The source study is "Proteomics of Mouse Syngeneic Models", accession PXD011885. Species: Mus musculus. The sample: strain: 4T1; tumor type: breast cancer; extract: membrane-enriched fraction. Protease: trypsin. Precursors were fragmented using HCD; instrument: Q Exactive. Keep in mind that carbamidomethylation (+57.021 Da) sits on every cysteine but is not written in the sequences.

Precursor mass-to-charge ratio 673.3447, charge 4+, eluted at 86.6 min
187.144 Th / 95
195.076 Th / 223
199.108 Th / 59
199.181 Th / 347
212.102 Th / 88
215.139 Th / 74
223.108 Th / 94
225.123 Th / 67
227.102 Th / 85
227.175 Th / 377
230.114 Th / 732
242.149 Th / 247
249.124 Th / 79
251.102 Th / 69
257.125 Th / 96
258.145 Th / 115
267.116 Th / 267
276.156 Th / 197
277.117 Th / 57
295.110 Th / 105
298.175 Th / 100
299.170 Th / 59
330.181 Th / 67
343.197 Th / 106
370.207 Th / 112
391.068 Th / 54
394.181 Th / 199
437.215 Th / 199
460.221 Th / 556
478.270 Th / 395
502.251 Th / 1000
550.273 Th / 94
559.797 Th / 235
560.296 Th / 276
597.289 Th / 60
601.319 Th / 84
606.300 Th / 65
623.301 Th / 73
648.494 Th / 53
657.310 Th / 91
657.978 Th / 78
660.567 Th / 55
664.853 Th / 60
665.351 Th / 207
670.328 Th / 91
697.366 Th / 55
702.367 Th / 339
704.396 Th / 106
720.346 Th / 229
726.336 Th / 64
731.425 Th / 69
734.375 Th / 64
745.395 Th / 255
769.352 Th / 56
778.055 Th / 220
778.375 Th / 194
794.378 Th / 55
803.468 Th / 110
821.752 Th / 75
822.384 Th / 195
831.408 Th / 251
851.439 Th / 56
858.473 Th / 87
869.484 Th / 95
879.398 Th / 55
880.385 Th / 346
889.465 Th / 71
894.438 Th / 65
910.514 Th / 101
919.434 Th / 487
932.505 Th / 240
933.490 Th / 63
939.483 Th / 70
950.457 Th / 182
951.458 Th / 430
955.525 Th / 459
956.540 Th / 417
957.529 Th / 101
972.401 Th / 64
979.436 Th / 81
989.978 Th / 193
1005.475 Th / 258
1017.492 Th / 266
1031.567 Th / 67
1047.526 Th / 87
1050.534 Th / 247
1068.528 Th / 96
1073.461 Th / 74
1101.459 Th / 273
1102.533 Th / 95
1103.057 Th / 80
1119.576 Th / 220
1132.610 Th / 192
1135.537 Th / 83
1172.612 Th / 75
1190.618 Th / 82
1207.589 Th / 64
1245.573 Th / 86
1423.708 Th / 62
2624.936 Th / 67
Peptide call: TQIQQLPEHIKEPMWETVPEEK [very likely, 90%]
Mods: none | Formula: C120H188N30O38S | Monoisotopic mass: 2689.3422 Da | Precursor mass error: +2.8 ppm | Explained intensity: 23% | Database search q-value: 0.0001 | From protein: Small ribosomal subunit protein uS10m (Mrps10, Q80ZK0) | Protein positions: 134-155 | Precursor neutral mass: 2689.350 Da
Matched peaks:
- 276.156: y2
- 502.251: y4
- 601.319: y5
- 702.367: y6
- 831.408: y7
- 1017.492: y8
- 1245.573: y10
- 623.301: y10^2+
- 989.978: y16^2+
- 230.114: b2
- 343.197: b3
- 258.145: y2-H2O
- 212.102: b2-H2O
- 298.175: int TVP
- 370.207: int QIQ